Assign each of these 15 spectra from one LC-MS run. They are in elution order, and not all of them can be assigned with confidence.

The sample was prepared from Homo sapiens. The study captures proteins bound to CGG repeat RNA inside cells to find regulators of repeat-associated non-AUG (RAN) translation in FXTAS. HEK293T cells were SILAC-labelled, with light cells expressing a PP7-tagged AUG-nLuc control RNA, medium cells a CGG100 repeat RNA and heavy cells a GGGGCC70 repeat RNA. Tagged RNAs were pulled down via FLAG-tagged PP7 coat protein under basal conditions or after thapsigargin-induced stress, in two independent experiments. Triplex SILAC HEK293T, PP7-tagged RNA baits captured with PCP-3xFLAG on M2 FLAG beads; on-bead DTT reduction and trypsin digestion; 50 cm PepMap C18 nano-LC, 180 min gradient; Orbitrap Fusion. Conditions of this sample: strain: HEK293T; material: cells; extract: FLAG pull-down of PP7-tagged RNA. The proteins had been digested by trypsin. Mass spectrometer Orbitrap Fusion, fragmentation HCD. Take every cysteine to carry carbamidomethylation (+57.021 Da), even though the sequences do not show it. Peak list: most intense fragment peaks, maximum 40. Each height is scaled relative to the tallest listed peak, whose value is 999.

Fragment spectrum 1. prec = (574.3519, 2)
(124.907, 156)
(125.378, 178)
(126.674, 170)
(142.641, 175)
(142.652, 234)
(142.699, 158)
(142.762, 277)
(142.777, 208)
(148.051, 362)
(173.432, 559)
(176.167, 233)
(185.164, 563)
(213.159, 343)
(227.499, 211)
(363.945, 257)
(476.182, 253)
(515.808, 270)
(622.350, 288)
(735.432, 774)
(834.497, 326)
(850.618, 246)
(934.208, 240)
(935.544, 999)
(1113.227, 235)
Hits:
- VLTVINQTQK[Label:2H(4)] (confidence 0.90)
Theoretical neutral mass: 1146.6910 Da | Precursor mass error: -1.6 ppm | Matched intensity: 46% | Order not shown by the fragments: V1-L2, N6-K10
Matched peaks:
(124.907, 156) "?"
(125.378, 178) "?"
(126.674, 170) "?"
(142.641, 175) "?"
(142.652, 234) "?"
(142.699, 158) "?"
(142.762, 277) "?"
(142.777, 208) "?"
(148.051, 362) "?"
(173.432, 559) "?"
(176.167, 233) "?"
(185.164, 563) "a2"
(213.159, 343) "b2"
(227.499, 211) "?"
(363.945, 257) "?"
(476.182, 253) "?"
(515.808, 270) "y9-H2O++"
(622.350, 288) "y5"
(735.432, 774) "y6"
(834.497, 326) "y7"
(850.618, 246) "?"
(934.208, 240) "?"
(935.544, 999) "y8"
(1113.227, 235) "?"

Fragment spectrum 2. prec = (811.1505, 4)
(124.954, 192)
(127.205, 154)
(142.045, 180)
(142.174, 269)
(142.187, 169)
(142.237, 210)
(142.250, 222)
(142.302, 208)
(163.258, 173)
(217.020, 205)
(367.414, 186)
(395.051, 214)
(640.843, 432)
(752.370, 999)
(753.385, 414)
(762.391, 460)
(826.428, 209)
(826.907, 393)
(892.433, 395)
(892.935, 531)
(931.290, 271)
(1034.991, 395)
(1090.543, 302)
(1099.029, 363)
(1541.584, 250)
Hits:
- R[Label:13C(6)]PQYSNPPVQGEVMEGADNQGAGEQGR[Label:13C(6)]PVR[Label:13C(6)] (confidence 0.60)
- none of these (confidence 0.40)
Matched peaks:
(124.954, 192) "?"
(127.205, 154) "?"
(142.045, 180) "?"
(142.174, 269) "?"
(142.187, 169) "?"
(142.237, 210) "?"
(142.250, 222) "?"
(142.302, 208) "?"
(163.258, 173) "?"
(217.020, 205) "?"
(367.414, 186) "?"
(395.051, 214) "?"
(640.843, 432) "y12++"
(752.370, 999) "b6"
(753.385, 414) "y15-H2O++"
(762.391, 460) "y15++"
(826.428, 209) "?"
(826.907, 393) "y16++"
(892.433, 395) "y17++"
(892.935, 531) "y17++ M+1"
(931.290, 271) "?"
(1034.991, 395) "y20++"
(1090.543, 302) "?"
(1099.029, 363) "y21++"
(1541.584, 250) "?"

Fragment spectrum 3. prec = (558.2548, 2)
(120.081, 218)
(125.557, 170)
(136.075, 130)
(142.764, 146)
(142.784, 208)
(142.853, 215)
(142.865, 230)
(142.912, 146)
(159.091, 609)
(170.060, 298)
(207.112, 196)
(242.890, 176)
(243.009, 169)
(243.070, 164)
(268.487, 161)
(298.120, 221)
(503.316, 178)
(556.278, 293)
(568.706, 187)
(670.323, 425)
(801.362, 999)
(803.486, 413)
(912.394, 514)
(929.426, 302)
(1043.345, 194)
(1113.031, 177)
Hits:
- WQMNPYDR[Label:13C(6)] (confidence 0.99)
Theoretical neutral mass: 1114.4961 Da | Precursor mass error: -1.0 ppm | Matched intensity: 49% | Order not shown by the fragments: P5-R8
Matched peaks:
(120.081, 218) "?"
(125.557, 170) "?"
(136.075, 130) "immonium Y"
(142.764, 146) "?"
(142.784, 208) "?"
(142.853, 215) "?"
(142.865, 230) "?"
(142.912, 146) "?"
(159.091, 609) "immonium W"
(170.060, 298) "?"
(207.112, 196) "?"
(242.890, 176) "?"
(243.009, 169) "?"
(243.070, 164) "?"
(268.487, 161) "?"
(298.120, 221) "b2-NH3"
(503.316, 178) "?"
(556.278, 293) "y4"
(568.706, 187) "?"
(670.323, 425) "y5"
(801.362, 999) "y6"
(803.486, 413) "?"
(912.394, 514) "y7-NH3"
(929.426, 302) "y7"
(1043.345, 194) "?"
(1113.031, 177) "?"

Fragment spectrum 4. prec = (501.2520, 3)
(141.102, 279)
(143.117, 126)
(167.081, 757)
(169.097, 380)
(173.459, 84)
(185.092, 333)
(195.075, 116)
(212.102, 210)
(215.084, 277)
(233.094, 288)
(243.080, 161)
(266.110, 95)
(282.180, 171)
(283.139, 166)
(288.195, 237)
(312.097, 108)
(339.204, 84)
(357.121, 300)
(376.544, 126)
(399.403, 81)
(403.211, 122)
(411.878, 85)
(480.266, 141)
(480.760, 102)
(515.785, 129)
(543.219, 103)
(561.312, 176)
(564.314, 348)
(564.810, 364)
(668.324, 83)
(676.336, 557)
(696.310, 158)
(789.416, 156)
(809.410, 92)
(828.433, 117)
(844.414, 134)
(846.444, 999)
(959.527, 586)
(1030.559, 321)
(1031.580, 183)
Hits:
- EMNPALGIDCLHK[Label:2H(4)] (confidence 0.99)
Theoretical neutral mass: 1500.7367 Da | Precursor mass error: -1.7 ppm | Matched intensity: 66% | Order not shown by the fragments: E1-N3, C10-L11, H12-K13
Matched peaks:
(141.102, 279) "PA-CO internal"
(143.117, 126) "?"
(167.081, 757) "?"
(169.097, 380) "PA internal"
(173.459, 84) "?"
(185.092, 333) "?"
(195.075, 116) "?"
(212.102, 210) "NP internal"
(215.084, 277) "?"
(233.094, 288) "a2"
(243.080, 161) "b2-H2O"
(266.110, 95) "?"
(282.180, 171) "PAL internal"
(283.139, 166) "NPA internal"
(288.195, 237) "y2"
(312.097, 108) "?"
(339.204, 84) "PALG internal"
(357.121, 300) "b3-H2O"
(376.544, 126) "y10+++"
(399.403, 81) "?"
(403.211, 122) "?"
(411.878, 85) "?"
(480.266, 141) "y8++"
(480.760, 102) "?"
(515.785, 129) "y9++"
(543.219, 103) "b5"
(561.312, 176) "y4"
(564.314, 348) "y10++"
(564.810, 364) "?"
(668.324, 83) "?"
(676.336, 557) "y5"
(696.310, 158) "b7-NH3"
(789.416, 156) "y6"
(809.410, 92) "?"
(828.433, 117) "y7-H2O"
(844.414, 134) "?"
(846.444, 999) "y7"
(959.527, 586) "y8"
(1030.559, 321) "y9"
(1031.580, 183) "?"

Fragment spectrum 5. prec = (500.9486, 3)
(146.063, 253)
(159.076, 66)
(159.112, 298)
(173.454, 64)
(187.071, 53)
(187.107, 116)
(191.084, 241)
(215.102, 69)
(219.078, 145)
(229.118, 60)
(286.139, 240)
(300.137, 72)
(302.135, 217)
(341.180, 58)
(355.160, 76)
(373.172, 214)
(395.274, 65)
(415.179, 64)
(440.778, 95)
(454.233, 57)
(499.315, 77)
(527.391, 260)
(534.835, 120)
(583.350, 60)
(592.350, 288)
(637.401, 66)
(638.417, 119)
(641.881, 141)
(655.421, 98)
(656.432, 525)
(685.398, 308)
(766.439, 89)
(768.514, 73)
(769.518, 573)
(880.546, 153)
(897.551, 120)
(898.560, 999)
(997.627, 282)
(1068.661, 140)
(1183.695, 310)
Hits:
- MSVDAVEIETLR[Label:13C(6)]K[Label:2H(4)] (confidence 0.99)
Theoretical neutral mass: 1499.8263 Da | Precursor mass error: -1.5 ppm | Matched intensity: 86% | Order not shown by the fragments: T10-K13
Matched peaks:
(146.063, 253) "?"
(159.076, 66) "DA-CO internal"
(159.112, 298) "SV-CO internal"
(173.454, 64) "?"
(187.071, 53) "DA internal"
(187.107, 116) "SV internal"
(191.084, 241) "a2"
(215.102, 69) "VD internal"
(219.078, 145) "b2"
(229.118, 60) "VE internal"
(286.139, 240) "VDA internal"
(300.137, 72) "b3-H2O"
(302.135, 217) "SVD internal"
(341.180, 58) "?"
(355.160, 76) "?"
(373.172, 214) "SVDA internal"
(395.274, 65) "?"
(415.179, 64) "DAVE internal"
(440.778, 95) "y7-H2O++"
(454.233, 57) "?"
(499.315, 77) "y8++"
(527.391, 260) "y4"
(534.835, 120) "y9++"
(583.350, 60) "y10-H2O++"
(592.350, 288) "y10++"
(637.401, 66) "?"
(638.417, 119) "y5-H2O"
(641.881, 141) "y11++"
(655.421, 98) "?"
(656.432, 525) "y5"
(685.398, 308) "y12++"
(766.439, 89) "?"
(768.514, 73) "?"
(769.518, 573) "y6"
(880.546, 153) "y7-H2O"
(897.551, 120) "?"
(898.560, 999) "y7"
(997.627, 282) "y8"
(1068.661, 140) "y9"
(1183.695, 310) "y10"

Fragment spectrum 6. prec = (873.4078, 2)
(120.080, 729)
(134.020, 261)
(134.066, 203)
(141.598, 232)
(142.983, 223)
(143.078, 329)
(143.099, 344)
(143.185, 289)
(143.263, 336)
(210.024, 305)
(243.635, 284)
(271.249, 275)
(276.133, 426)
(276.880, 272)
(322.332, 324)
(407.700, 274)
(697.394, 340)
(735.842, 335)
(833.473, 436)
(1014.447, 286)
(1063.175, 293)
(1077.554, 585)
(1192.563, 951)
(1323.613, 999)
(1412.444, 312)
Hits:
- GAFFMDEDEEVYK[Label:2H(4)]R[Label:13C(6)] (confidence 0.90)
Theoretical neutral mass: 1744.8012 Da | Precursor mass error: -0.1 ppm | Matched intensity: 46% | Order not shown by the fragments: G1-F3, E7-D8, E9-R14
Matched peaks:
(120.080, 729) "immonium F"
(134.020, 261) "?"
(134.066, 203) "?"
(141.598, 232) "?"
(142.983, 223) "?"
(143.078, 329) "?"
(143.099, 344) "?"
(143.185, 289) "?"
(143.263, 336) "?"
(210.024, 305) "?"
(243.635, 284) "?"
(271.249, 275) "?"
(276.133, 426) "b3"
(276.880, 272) "?"
(322.332, 324) "?"
(407.700, 274) "?"
(697.394, 340) "?"
(735.842, 335) "y11++"
(833.473, 436) "y6"
(1014.447, 286) "?"
(1063.175, 293) "?"
(1077.554, 585) "y8"
(1192.563, 951) "y9"
(1323.613, 999) "y10"
(1412.444, 312) "?"

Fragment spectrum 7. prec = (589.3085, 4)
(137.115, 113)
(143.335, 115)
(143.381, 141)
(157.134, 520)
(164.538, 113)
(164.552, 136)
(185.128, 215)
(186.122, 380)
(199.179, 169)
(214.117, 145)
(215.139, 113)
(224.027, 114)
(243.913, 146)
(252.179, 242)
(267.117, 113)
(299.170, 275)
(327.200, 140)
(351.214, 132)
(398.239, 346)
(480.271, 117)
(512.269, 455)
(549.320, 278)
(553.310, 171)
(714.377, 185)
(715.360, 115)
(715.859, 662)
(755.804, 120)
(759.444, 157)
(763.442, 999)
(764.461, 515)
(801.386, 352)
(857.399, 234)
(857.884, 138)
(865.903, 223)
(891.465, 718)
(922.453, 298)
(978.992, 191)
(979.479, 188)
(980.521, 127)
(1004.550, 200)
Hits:
- AINVLLEGNPDTHSWEMVGK[Label:13C(6)15N(2)]K[Label:13C(6)15N(2)] (confidence 0.90)
Theoretical neutral mass: 2353.2071 Da | Precursor mass error: -0.9 ppm | Matched intensity: 39% | Order not shown by the fragments: A1-I2, G8-N9, P10-H13, S14-K21
Matched peaks:
(137.115, 113) "y1-H2O"
(143.335, 115) "?"
(143.381, 141) "?"
(157.134, 520) "a2"
(164.538, 113) "?"
(164.552, 136) "?"
(185.128, 215) "b2"
(186.122, 380) "?"
(199.179, 169) "?"
(214.117, 145) "?"
(215.139, 113) "?"
(224.027, 114) "?"
(243.913, 146) "?"
(252.179, 242) "?"
(267.117, 113) "?"
(299.170, 275) "b3"
(327.200, 140) "INV internal"
(351.214, 132) "?"
(398.239, 346) "b4"
(480.271, 117) "?"
(512.269, 455) "?"
(549.320, 278) "?"
(553.310, 171) "?"
(714.377, 185) "?"
(715.360, 115) "?"
(715.859, 662) "y12++"
(755.804, 120) "?"
(759.444, 157) "?"
(763.442, 999) "?"
(764.461, 515) "?"
(801.386, 352) "y14++"
(857.399, 234) "y15-NH3++"
(857.884, 138) "?"
(865.903, 223) "y15++"
(891.465, 718) "?"
(922.453, 298) "y16++"
(978.992, 191) "y17++"
(979.479, 188) "?"
(980.521, 127) "y8"
(1004.550, 200) "b10-NH3"

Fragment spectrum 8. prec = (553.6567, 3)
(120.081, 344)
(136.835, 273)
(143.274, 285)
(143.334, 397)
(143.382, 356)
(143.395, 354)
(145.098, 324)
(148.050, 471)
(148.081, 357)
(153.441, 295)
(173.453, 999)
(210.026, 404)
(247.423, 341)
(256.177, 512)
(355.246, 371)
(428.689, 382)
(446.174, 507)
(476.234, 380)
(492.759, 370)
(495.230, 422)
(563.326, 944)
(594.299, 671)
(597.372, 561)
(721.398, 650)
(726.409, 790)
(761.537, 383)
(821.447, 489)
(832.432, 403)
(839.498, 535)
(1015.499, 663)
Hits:
- LIK[Label:13C(6)15N(2)]GDGEVLEEIVTK[Label:13C(6)15N(2)] (confidence 0.85)
- none of these (confidence 0.15)
Theoretical neutral mass: 1657.9473 Da | Precursor mass error: +0.6 ppm | Matched intensity: 24% | Order not shown by the fragments: L1-E7, E11-I12, T14-K15
Matched peaks:
(120.081, 344) "?"
(136.835, 273) "?"
(143.274, 285) "?"
(143.334, 397) "?"
(143.382, 356) "?"
(143.395, 354) "?"
(145.098, 324) "?"
(148.050, 471) "?"
(148.081, 357) "?"
(153.441, 295) "?"
(173.453, 999) "?"
(210.026, 404) "?"
(247.423, 341) "?"
(256.177, 512) "y2"
(355.246, 371) "y3"
(428.689, 382) "?"
(446.174, 507) "?"
(476.234, 380) "?"
(492.759, 370) "?"
(495.230, 422) "?"
(563.326, 944) "?"
(594.299, 671) "?"
(597.372, 561) "y5"
(721.398, 650) "b7"
(726.409, 790) "y6"
(761.537, 383) "?"
(821.447, 489) "?"
(832.432, 403) "?"
(839.498, 535) "y7"
(1015.499, 663) "?"

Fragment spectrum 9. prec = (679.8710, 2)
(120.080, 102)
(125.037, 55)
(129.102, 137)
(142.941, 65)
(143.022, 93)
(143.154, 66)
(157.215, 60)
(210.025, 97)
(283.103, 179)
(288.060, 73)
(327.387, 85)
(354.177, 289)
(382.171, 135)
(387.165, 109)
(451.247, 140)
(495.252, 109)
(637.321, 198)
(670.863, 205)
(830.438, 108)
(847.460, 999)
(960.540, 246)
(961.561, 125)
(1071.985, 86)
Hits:
- QGNVLPLWGNEK[Label:2H(4)] (confidence 0.90)
Theoretical neutral mass: 1357.7292 Da | Precursor mass error: -1.3 ppm | Matched intensity: 62% | Order not shown by the fragments: Q1-V4, P6-L7, G9-K12
Matched peaks:
(120.080, 102) "?"
(125.037, 55) "?"
(129.102, 137) "?"
(142.941, 65) "?"
(143.022, 93) "?"
(143.154, 66) "?"
(157.215, 60) "?"
(210.025, 97) "?"
(283.103, 179) "b3-NH3"
(288.060, 73) "?"
(327.387, 85) "?"
(354.177, 289) "?"
(382.171, 135) "b4-NH3"
(387.165, 109) "?"
(451.247, 140) "y4"
(495.252, 109) "b5-NH3"
(637.321, 198) "y5"
(670.863, 205) "precursor-H2O++"
(830.438, 108) "y7-NH3"
(847.460, 999) "y7"
(960.540, 246) "y8"
(961.561, 125) "?"
(1071.985, 86) "?"

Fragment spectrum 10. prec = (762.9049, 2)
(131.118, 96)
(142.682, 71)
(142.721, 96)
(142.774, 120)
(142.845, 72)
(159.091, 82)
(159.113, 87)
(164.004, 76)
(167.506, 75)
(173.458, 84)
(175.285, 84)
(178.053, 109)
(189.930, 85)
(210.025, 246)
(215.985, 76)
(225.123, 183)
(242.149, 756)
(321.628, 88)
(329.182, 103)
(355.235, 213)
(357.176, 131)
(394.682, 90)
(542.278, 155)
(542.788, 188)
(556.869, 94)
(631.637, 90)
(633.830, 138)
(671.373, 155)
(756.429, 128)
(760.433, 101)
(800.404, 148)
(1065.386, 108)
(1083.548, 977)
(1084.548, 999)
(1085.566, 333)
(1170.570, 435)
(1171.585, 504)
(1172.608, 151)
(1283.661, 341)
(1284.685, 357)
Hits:
- LQLSPWESSVVNR[Label:13C(6)15N(4)] (confidence 0.90)
Theoretical neutral mass: 1523.7972 Da | Precursor mass error: -1.3 ppm | Matched intensity: 56% | Order not shown by the fragments: L1-Q2, P5-W6, S8-R13
Matched peaks:
(131.118, 96) "?"
(142.682, 71) "?"
(142.721, 96) "?"
(142.774, 120) "?"
(142.845, 72) "?"
(159.091, 82) "immonium W"
(159.113, 87) "?"
(164.004, 76) "?"
(167.506, 75) "?"
(173.458, 84) "?"
(175.285, 84) "?"
(178.053, 109) "?"
(189.930, 85) "?"
(210.025, 246) "?"
(215.985, 76) "?"
(225.123, 183) "b2-NH3"
(242.149, 756) "b2"
(321.628, 88) "?"
(329.182, 103) "QLS internal"
(355.235, 213) "b3"
(357.176, 131) "?"
(394.682, 90) "?"
(542.278, 155) "y9++"
(542.788, 188) "?"
(556.869, 94) "?"
(631.637, 90) "?"
(633.830, 138) "y11-NH3++"
(671.373, 155) "y6"
(756.429, 128) "?"
(760.433, 101) "?"
(800.404, 148) "y7"
(1065.386, 108) "?"
(1083.548, 977) "y9"
(1084.548, 999) "y9 M+1"
(1085.566, 333) "?"
(1170.570, 435) "y10"
(1171.585, 504) "?"
(1172.608, 151) "?"
(1283.661, 341) "y11"
(1284.685, 357) "?"

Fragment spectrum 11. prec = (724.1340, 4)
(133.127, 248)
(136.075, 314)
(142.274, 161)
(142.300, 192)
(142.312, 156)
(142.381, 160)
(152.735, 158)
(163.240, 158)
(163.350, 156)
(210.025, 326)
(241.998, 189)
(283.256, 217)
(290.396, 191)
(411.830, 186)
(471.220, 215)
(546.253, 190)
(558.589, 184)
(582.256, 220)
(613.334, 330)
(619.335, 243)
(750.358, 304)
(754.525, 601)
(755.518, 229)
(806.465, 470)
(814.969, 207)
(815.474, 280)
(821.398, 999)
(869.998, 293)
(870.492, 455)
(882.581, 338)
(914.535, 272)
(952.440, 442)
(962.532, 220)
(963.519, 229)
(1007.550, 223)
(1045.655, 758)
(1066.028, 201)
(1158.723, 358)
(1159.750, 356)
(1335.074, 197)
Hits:
- LK[Label:2H(4)]EEDMAMNAQQDNILYQTVTGLK[Label:2H(4)]K[Label:2H(4)] (confidence 0.90)
Theoretical neutral mass: 2892.5115 Da | Precursor mass error: -1.6 ppm | Matched intensity: 62% | Order not shown by the fragments: L1-D5, A10-Q11, Q12-I15, T19-L23
Matched peaks:
(133.127, 248) "y1-H2O"
(136.075, 314) "immonium Y"
(142.274, 161) "?"
(142.300, 192) "?"
(142.312, 156) "?"
(142.381, 160) "?"
(152.735, 158) "?"
(163.240, 158) "?"
(163.350, 156) "?"
(210.025, 326) "?"
(241.998, 189) "?"
(283.256, 217) "y2"
(290.396, 191) "?"
(411.830, 186) "?"
(471.220, 215) "QDNI internal"
(546.253, 190) "?"
(558.589, 184) "?"
(582.256, 220) "?"
(613.334, 330) "?"
(619.335, 243) "b5"
(750.358, 304) "b6"
(754.525, 601) "y7"
(755.518, 229) "?"
(806.465, 470) "y14-NH3++"
(814.969, 207) "y14++"
(815.474, 280) "y14++ M+1"
(821.398, 999) "b7"
(869.998, 293) "y15-H2O++"
(870.492, 455) "y15-NH3++"
(882.581, 338) "y8"
(914.535, 272) "y16++"
(952.440, 442) "b8"
(962.532, 220) "y17-H2O++"
(963.519, 229) "?"
(1007.550, 223) "?"
(1045.655, 758) "y9"
(1066.028, 201) "?"
(1158.723, 358) "y10"
(1159.750, 356) "?"
(1335.074, 197) "?"

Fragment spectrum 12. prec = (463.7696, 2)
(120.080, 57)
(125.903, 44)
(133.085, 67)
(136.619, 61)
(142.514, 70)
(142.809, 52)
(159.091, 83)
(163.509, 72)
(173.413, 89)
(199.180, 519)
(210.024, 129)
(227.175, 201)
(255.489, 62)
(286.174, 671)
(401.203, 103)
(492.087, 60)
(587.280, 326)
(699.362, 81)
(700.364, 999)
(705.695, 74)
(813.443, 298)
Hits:
- ILLWDTR[Label:13C(6)15N(4)] (confidence 0.99)
Theoretical neutral mass: 925.5261 Da | Precursor mass error: -1.5 ppm | Matched intensity: 78% | Order not shown by the fragments: T6-R7
Matched peaks:
(120.080, 57) "?"
(125.903, 44) "?"
(133.085, 67) "?"
(136.619, 61) "?"
(142.514, 70) "?"
(142.809, 52) "?"
(159.091, 83) "immonium W"
(163.509, 72) "?"
(173.413, 89) "?"
(199.180, 519) "a2"
(210.024, 129) "?"
(227.175, 201) "b2"
(255.489, 62) "?"
(286.174, 671) "y2"
(401.203, 103) "y3"
(492.087, 60) "?"
(587.280, 326) "y4"
(699.362, 81) "?"
(700.364, 999) "y5"
(705.695, 74) "?"
(813.443, 298) "y6"

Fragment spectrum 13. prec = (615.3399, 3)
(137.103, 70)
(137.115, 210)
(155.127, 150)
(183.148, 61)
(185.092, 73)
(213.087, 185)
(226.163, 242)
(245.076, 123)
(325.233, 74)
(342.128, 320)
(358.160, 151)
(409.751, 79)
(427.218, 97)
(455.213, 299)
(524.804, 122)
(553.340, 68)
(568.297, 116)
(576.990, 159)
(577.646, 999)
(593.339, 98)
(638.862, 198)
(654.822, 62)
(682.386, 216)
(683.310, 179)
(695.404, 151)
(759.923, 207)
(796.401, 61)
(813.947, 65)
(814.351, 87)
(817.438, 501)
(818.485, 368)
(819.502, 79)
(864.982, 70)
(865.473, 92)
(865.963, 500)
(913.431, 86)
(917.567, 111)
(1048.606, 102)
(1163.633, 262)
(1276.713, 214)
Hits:
- IPDEIIDMVK[Label:13C(6)15N(2)]EEVVAK[Label:13C(6)15N(2)] (confidence 0.99)
Theoretical neutral mass: 1842.9984 Da | Precursor mass error: -0.3 ppm | Matched intensity: 86% | Order not shown by the fragments: E12-V13
Matched peaks:
(137.103, 70) "?"
(137.115, 210) "y1-H2O"
(155.127, 150) "y1"
(183.148, 61) "a2"
(185.092, 73) "PD-CO internal"
(213.087, 185) "PD internal"
(226.163, 242) "y2"
(245.076, 123) "DE internal"
(325.233, 74) "y3"
(342.128, 320) "PDE internal"
(358.160, 151) "DEI internal"
(409.751, 79) "y7++"
(427.218, 97) "a4"
(455.213, 299) "b4"
(524.804, 122) "y9++"
(553.340, 68) "y5"
(568.297, 116) "b5"
(576.990, 159) "?"
(577.646, 999) "y15+++"
(593.339, 98) "?"
(638.862, 198) "y11++"
(654.822, 62) "?"
(682.386, 216) "y6"
(683.310, 179) "?"
(695.404, 151) "y12++"
(759.923, 207) "y13++"
(796.401, 61) "b7"
(813.947, 65) "?"
(814.351, 87) "?"
(817.438, 501) "y14++"
(818.485, 368) "y7"
(819.502, 79) "?"
(864.982, 70) "?"
(865.473, 92) "?"
(865.963, 500) "y15++"
(913.431, 86) "?"
(917.567, 111) "y8"
(1048.606, 102) "y9"
(1163.633, 262) "y10"
(1276.713, 214) "y11"

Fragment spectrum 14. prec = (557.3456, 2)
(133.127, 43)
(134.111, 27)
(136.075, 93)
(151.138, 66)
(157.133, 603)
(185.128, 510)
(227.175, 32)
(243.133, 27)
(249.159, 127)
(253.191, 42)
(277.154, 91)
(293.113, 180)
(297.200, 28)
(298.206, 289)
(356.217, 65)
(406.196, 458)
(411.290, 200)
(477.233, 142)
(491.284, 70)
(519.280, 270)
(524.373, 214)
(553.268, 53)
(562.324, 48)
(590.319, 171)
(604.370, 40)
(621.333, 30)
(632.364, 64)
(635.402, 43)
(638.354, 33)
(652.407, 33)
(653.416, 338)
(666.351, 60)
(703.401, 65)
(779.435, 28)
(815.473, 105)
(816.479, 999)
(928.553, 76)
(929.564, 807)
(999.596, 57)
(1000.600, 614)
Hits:
- IAIYELLFK[Label:2H(4)] (confidence 0.99)
Theoretical neutral mass: 1112.6783 Da | Precursor mass error: -1.5 ppm | Matched intensity: 90% | Order not shown by the fragments: I3-Y4
Matched peaks:
(133.127, 43) "y1-H2O"
(134.111, 27) "y1-NH3"
(136.075, 93) "immonium Y"
(151.138, 66) "y1"
(157.133, 603) "a2"
(185.128, 510) "b2"
(227.175, 32) "LL internal"
(243.133, 27) "EL internal"
(249.159, 127) "IY-CO internal"
(253.191, 42) "?"
(277.154, 91) "IY internal"
(293.113, 180) "YE internal"
(297.200, 28) "?"
(298.206, 289) "y2"
(356.217, 65) "ELL internal"
(406.196, 458) "IYE internal"
(411.290, 200) "y3"
(477.233, 142) "AIYE internal"
(491.284, 70) "?"
(519.280, 270) "IYEL internal"
(524.373, 214) "y4"
(553.268, 53) "?"
(562.324, 48) "a5"
(590.319, 171) "b5"
(604.370, 40) "?"
(621.333, 30) "?"
(632.364, 64) "?"
(635.402, 43) "y5-H2O"
(638.354, 33) "?"
(652.407, 33) "?"
(653.416, 338) "y5"
(666.351, 60) "?"
(703.401, 65) "b6"
(779.435, 28) "?"
(815.473, 105) "?"
(816.479, 999) "b7"
(928.553, 76) "?"
(929.564, 807) "y7"
(999.596, 57) "?"
(1000.600, 614) "y8"

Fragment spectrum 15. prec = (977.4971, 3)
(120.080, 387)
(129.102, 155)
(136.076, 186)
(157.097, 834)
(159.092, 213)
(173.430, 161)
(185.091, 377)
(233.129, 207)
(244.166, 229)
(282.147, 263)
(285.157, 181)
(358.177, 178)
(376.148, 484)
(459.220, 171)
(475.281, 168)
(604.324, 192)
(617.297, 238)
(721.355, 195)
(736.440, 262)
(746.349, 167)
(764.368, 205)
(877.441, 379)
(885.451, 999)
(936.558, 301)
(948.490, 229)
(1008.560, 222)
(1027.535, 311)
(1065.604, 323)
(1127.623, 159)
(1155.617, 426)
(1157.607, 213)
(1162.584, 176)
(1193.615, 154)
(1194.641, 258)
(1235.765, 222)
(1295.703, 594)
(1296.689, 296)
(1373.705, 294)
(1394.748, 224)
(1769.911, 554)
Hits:
- SPPYTAFLGNLPYDVTEESIK[Label:2H(4)]EFFR[Label:13C(6)] (confidence 0.99)
Theoretical neutral mass: 2929.4783 Da | Precursor mass error: -3.0 ppm | Matched intensity: 71% | Order not shown by the fragments: Y4-A6, G9-L11, P12-D14, S19-I20, F23-R25
Matched peaks:
(120.080, 387) "immonium F"
(129.102, 155) "?"
(136.076, 186) "immonium Y"
(157.097, 834) "a2"
(159.092, 213) "?"
(173.430, 161) "?"
(185.091, 377) "b2"
(233.129, 207) "?"
(244.166, 229) "?"
(282.147, 263) "b3"
(285.157, 181) "LGN internal"
(358.177, 178) "PPY internal"
(376.148, 484) "?"
(459.220, 171) "?"
(475.281, 168) "y3"
(604.324, 192) "y4"
(617.297, 238) "b6"
(721.355, 195) "?"
(736.440, 262) "y5"
(746.349, 167) "b7-H2O"
(764.368, 205) "b7"
(877.441, 379) "b8"
(885.451, 999) "y14++"
(936.558, 301) "y7"
(948.490, 229) "y24+++"
(1008.560, 222) "?"
(1027.535, 311) "y17++"
(1065.604, 323) "y8"
(1127.623, 159) "?"
(1155.617, 426) "?"
(1157.607, 213) "y19++"
(1162.584, 176) "?"
(1193.615, 154) "?"
(1194.641, 258) "y9"
(1235.765, 222) "?"
(1295.703, 594) "y10"
(1296.689, 296) "?"
(1373.705, 294) "y23++"
(1394.748, 224) "y11"
(1769.911, 554) "y14"